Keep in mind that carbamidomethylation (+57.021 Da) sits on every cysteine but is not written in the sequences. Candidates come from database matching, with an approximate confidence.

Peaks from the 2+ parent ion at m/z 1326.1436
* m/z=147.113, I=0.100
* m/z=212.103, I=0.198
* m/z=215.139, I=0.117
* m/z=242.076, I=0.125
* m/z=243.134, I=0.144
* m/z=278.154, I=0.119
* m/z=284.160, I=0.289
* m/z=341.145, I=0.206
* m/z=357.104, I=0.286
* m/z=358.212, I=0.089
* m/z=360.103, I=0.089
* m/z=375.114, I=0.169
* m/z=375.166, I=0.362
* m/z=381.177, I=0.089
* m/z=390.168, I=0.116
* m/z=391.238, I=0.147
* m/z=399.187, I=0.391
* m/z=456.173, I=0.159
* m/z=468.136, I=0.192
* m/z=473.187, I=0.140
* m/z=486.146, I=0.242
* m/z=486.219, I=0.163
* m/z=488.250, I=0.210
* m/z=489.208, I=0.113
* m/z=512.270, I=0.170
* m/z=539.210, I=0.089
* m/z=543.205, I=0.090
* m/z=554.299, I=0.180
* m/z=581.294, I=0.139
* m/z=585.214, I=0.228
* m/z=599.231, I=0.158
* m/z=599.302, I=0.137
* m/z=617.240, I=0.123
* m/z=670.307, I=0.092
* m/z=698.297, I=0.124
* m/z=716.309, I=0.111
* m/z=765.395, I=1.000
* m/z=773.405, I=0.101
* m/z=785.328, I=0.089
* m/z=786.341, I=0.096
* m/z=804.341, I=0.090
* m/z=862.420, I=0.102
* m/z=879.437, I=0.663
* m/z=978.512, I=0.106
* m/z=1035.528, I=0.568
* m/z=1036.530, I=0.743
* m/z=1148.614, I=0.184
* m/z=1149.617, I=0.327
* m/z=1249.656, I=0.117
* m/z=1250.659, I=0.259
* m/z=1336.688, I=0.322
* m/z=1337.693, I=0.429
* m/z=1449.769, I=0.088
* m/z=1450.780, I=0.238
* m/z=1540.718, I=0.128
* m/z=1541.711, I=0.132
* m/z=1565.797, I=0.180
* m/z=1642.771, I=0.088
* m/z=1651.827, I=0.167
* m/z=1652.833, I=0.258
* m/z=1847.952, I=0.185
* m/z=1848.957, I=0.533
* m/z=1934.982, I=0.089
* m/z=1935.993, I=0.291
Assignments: none made
Sequence: no peptide assigned
Observed mass: 2650.273 Da

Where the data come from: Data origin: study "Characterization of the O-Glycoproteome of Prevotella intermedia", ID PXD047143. The analysed material came from Prevotella intermedia ATCC 25611 = DSM 20706. Recorded for this sample: strain: ATCC 25611. Proteolysis was carried out with trypsin. MS/MS acquired on Orbitrap Fusion Lumos.